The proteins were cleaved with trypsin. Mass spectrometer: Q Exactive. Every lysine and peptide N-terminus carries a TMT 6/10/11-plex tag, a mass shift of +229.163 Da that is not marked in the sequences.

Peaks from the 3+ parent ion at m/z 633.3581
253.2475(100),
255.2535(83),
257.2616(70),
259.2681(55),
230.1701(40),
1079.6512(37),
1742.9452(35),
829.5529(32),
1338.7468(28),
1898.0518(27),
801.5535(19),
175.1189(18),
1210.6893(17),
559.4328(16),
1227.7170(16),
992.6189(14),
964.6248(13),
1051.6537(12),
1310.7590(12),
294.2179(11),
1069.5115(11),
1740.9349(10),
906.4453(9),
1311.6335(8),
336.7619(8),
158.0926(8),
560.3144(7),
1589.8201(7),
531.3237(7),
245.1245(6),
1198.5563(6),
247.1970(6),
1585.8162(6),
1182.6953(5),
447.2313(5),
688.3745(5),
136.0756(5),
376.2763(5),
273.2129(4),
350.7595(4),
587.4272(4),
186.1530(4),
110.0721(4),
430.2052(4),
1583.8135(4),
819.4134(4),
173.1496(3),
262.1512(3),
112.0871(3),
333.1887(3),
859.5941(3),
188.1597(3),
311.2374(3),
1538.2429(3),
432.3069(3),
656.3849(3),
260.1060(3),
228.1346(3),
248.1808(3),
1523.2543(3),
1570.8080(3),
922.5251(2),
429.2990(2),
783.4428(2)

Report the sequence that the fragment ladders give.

Charge 3+ and m/z 633.3581 put the neutral mass of the precursor at 1897.052 Da.

y series from the C-terminal end, starting value H2O + H+ (19.018):
y1 175.1189: +156.1011 = R
y2 262.1512: +87.0323 = S
y3 333.1887: +71.0375 = A
y4 447.2313: +114.0426 = N
y5 560.3144: +113.0831 = L/I
y6 688.3745: +128.0601 = Q
y7 819.4134: +131.0389 = M
y8 906.4453: +87.0319 = S
y9 1069.5115: +163.0662 = Y
y10 1198.5563: +129.0448 = E
y11 1311.6335: +113.0772 = L/I
Whole peptide (MH+) minus the last y ion: 586.43 = K(+229.16) with the terminal +229.16

b series, read from the N-terminus, beginning at a proton (1.007):
b1 587.4272: +586.4199 = K(+229.16) with the terminal +229.16
b3 829.5529: +242.1257 = a gap that fits E + L/I (order open)
b4 992.6189: +163.0660 = Y
b5 1079.6512: +87.0323 = S
b6 1210.6893: +131.0381 = M
b7 1338.7468: +128.0575 = Q

matched_peptide = KIEYSMQLNASR; calculated_mass = 1897.050 Da. The steps do not tell L from I, so the letters chosen there are not shown by the ladders.

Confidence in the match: high, 99%
Peaks accounted for:
112.0871: immonium R-NH3
136.0756: immonium Y
158.0926: y1-NH3+
175.1189: y1+
230.1701: intact tag
245.1245: y2-NH3+
262.1512: y2+
294.2179: b1++
333.1887: y3+
350.7595: b2++
430.2052: y4-NH3+
447.2313: y4+
531.3237: b5-H2O++
559.4328: a1+
560.3144: y5+
587.4272: b1+
688.3745: y6+
783.4428: b9++
801.5535: a3+
819.4134: y7+
829.5529: b3+
906.4453: y8+
964.6248: a4+
992.6189: b4+
1051.6537: a5+
1069.5115: y9+
1079.6512: b5+
1182.6953: a6+
1198.5563: y10+
1210.6893: b6+
1310.7590: a7+
1311.6335: y11+
1338.7468: b7+
1898.0518: prec+